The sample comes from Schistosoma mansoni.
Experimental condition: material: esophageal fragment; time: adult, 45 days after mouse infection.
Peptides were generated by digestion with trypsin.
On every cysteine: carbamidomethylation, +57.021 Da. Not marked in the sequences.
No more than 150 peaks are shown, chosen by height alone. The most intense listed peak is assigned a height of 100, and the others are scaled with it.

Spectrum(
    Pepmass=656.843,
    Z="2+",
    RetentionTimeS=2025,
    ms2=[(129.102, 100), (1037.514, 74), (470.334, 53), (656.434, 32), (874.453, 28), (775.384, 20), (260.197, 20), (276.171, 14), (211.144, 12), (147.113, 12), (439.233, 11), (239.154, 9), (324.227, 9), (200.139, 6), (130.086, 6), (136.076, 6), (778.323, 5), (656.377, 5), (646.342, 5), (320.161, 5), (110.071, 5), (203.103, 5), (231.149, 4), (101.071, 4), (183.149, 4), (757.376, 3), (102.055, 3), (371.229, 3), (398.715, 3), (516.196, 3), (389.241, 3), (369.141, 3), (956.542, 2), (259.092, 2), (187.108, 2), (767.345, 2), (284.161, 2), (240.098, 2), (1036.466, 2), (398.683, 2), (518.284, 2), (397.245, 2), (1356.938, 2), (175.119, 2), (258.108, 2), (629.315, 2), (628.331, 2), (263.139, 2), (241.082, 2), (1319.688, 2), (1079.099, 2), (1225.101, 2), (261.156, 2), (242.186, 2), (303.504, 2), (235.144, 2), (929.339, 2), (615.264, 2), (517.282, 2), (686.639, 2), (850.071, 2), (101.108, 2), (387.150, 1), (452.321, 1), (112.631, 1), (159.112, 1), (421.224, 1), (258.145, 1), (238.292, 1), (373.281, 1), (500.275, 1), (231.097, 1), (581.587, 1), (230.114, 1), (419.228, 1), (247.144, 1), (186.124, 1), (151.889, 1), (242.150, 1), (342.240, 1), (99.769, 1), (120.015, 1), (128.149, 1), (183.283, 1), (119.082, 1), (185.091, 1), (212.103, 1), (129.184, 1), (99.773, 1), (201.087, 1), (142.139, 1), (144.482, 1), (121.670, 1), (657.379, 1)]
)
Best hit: FKYVEQEELK, 0.99
Share of listed intensity explained: 61%
Precursor neutral mass: 1311.671 Da
Order taken from the database: F1-K2
Peak annotations: 129.102 -> y1-H2O | 1037.514 -> y8 | 874.453 -> y7 | 775.384 -> y6 | 260.197 -> y2 | 276.171 -> b2 | 147.113 -> y1 | 439.233 -> b3 | 130.086 -> y1-NH3 | 136.076 -> immonium Y | 646.342 -> y5 | 101.071 -> immonium Q | 757.376 -> y6-H2O | 102.055 -> immonium E | 371.229 -> y3-H2O | 516.196 -> internal-EQEE | 389.241 -> y3 | 369.141 -> internal-EQE-H2O | 259.092 -> internal-EE | 240.098 -> internal-EQ-H2O | 1036.466 -> b8-NH3 | 518.284 -> y4 | 258.108 -> internal-EQ | 629.315 -> y5-NH3 | 628.331 -> y5-H2O | 263.139 -> internal-YV | 241.082 -> internal-EE-H2O | 242.186 -> y2-H2O | 235.144 -> internal-YV-CO | 101.108 -> immonium K | 387.150 -> internal-EQE | 421.224 -> b3-H2O | 500.275 -> y4-H2O | 231.097 -> internal-EE-CO | 230.114 -> internal-EQ-CO